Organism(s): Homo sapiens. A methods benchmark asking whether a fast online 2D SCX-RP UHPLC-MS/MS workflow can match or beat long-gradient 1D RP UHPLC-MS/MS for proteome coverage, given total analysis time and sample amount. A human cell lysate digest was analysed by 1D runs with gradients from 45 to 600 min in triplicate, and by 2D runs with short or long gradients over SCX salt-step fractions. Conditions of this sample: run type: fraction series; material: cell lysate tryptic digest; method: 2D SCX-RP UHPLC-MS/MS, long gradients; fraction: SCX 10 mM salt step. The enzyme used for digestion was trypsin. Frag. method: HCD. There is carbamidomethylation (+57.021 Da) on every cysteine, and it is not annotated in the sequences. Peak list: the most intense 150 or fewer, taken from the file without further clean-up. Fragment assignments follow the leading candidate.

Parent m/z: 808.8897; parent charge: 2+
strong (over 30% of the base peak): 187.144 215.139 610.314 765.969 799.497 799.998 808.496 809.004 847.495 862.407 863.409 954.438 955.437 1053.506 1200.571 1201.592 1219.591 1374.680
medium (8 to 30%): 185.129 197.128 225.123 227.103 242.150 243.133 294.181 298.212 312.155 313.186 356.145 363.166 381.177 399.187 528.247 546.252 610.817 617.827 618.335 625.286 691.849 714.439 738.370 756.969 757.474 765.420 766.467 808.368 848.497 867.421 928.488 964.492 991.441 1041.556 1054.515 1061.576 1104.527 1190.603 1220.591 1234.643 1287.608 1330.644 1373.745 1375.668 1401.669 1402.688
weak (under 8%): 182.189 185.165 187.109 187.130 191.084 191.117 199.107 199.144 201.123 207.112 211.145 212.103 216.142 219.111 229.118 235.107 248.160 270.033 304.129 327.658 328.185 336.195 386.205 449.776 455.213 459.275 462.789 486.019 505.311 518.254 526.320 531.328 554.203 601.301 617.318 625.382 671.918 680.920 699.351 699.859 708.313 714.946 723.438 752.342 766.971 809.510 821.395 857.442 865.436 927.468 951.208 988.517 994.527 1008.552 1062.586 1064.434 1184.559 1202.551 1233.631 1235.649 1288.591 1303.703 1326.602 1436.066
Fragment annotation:
215.139	a2
216.142	a2 isotope
225.123	b2-H2O
243.133	b2
294.181	y2
312.155	b3-H2O
399.187	b4-H2O
518.254	y9-H2O++
546.252	b5-H2O
625.286	y5
738.370	y6
954.438	y8
955.437	y8 isotope
1053.506	y9
1054.515	y9 isotope
1200.571	y10
1287.608	y11
First choice: Q(+0.98)ISSFVSEISDEFK (99%)
Modified residues: deamidation on Q1 | Elemental formula: C72H109N15O27 | Calculated monoisotopic mass: 1615.7617 Da | Precursor error: +1.9 ppm | Backbone bonds with an ion: 8 of 13 | Protein match: Coatomer subunit gamma-2 (COPG2, Q9UBF2) | Position in protein: 363-376 | Protein's organism: Homo sapiens | Measured neutral mass: 1615.765 Da | Residues the ladder does not order: Q1-I2, S7-E8, S10-E12, F13-K14